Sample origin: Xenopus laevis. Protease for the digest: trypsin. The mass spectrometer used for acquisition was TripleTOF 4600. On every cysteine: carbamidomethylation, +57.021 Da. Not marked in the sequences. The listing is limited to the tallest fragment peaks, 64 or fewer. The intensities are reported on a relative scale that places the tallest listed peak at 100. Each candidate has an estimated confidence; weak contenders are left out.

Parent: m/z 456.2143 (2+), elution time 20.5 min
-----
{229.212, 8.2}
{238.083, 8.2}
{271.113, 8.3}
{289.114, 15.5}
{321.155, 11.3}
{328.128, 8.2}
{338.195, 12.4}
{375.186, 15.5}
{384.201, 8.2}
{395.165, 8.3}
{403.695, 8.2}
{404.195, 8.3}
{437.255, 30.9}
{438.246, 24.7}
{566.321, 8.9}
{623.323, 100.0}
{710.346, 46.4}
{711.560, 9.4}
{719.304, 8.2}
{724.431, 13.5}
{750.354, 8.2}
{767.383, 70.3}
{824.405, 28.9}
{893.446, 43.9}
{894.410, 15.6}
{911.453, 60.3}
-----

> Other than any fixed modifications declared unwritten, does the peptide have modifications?
No.

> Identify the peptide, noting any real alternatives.
SGGSGEVYR
Estimated confidence: 0.99

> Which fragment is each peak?
y3 437.26, y5 623.32, y6 710.35, y7 767.38, y8 824.41, b4 289.11, y2-NH3 321.16, y7-NH3 750.35, y7-H2O++ 375.19, y8-H2O++ 403.70, y8-NH3++ 404.20, b5-H2O 328.13, b8-H2O 719.30

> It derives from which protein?
Peroxisomal multifunctional enzyme type 2 (hsd17b4.L, Q6GMC3), residues 674 to 682 (other genes whose proteins hold it: 1).

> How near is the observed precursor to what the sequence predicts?
The calculated m/z equals 456.2145; accordingly, the error equals -0.5 ppm.

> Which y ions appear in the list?
y3, y5, y6, y7 and y8.

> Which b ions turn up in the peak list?
b4.